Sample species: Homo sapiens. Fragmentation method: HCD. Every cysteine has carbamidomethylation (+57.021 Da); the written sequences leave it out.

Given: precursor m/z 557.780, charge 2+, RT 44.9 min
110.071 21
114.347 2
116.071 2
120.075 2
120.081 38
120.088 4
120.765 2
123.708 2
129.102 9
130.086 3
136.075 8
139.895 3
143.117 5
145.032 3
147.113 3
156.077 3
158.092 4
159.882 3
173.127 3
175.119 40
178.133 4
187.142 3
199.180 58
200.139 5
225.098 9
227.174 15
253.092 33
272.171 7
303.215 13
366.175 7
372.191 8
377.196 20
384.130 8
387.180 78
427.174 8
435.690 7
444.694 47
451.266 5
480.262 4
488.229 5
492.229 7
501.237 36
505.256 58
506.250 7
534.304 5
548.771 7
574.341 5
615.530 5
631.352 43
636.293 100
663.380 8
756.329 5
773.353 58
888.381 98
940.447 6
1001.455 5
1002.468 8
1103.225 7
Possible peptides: {"LLDHMQAMR": "near certain"}
Mods: none; Formula: C46H79N15O13S2; Share of listed intensity explained: 75%; Source protein: Gamma-tubulin complex component 3 (TUBGCP3, Q96CW5); Organism: Homo sapiens; Measured neutral mass: 1113.545 Da
Annotated peaks:
636.293 → y5
888.381 → y7
387.180 → y6++
505.256 → y4
773.353 → y6
199.180 → a2
444.694 → y7++
175.119 → y1
501.237 → y8++
253.092 → internal-DH
110.071 → imm. H
377.196 → y3
227.174 → b2
225.098 → internal-DH-CO
384.130 → internal-DHM
548.771 → p-H2O++
435.690 → y7-H2O++
492.229 → y8-H2O++
366.175 → internal-LDH
940.447 → b8
1001.455 → y8
756.329 → y6-NH3
488.229 → y4-NH3
158.092 → y1-NH3